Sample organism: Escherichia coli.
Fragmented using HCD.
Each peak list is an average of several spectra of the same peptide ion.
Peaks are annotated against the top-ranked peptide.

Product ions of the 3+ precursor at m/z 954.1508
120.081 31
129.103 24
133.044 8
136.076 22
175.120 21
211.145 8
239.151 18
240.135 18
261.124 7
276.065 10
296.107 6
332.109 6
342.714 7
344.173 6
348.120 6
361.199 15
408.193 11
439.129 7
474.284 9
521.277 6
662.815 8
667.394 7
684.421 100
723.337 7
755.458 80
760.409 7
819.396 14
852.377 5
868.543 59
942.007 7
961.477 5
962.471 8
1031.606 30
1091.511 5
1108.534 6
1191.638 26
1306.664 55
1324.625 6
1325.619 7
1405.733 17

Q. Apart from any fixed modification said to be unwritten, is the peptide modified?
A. Yes. Modification(s): carbamidomethylation on C15.

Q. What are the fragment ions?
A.
120.081,b2-H2O^2
133.044,immonium C(cam)
136.076,immonium Y
175.120,y1
211.145,PL internal
239.151,b2-H2O
240.135,b2-NH3
261.124,PY internal
276.065,DC(cam) internal
332.109,SDE internal
342.714,y5^2
344.173,y2-NH3
361.199,y2
408.193,PYF internal
439.129,DC(cam)Y internal
474.284,y3
521.277,PYFL internal
662.815,b11-H2O^2
667.394,y5-NH3
684.421,y5
723.337,PYFLSD internal
755.458,y6
760.409,b6-NH3
868.543,y7
961.477,b8-H2O
962.471,b8-NH3
1031.606,y8
1091.511,b9-NH3
1108.534,b9
1191.638,y9
1306.664,y10
1324.625,b11-H2O
1325.619,b11-NH3
1405.733,y11

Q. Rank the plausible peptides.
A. QKPYFLSDEFSLVDC(cam)YLAPLLWR
How sure: 0.99
Runners-up: none close

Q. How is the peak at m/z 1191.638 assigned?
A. The signal at m/z 1191.638 corresponds to y9, namely the last 9 residues (CYLAPLLWR), charge 1+.

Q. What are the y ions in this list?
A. y1, y2, y3, y5, y6, y7, y8, y9, y10 and y11.

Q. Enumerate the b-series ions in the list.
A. b9.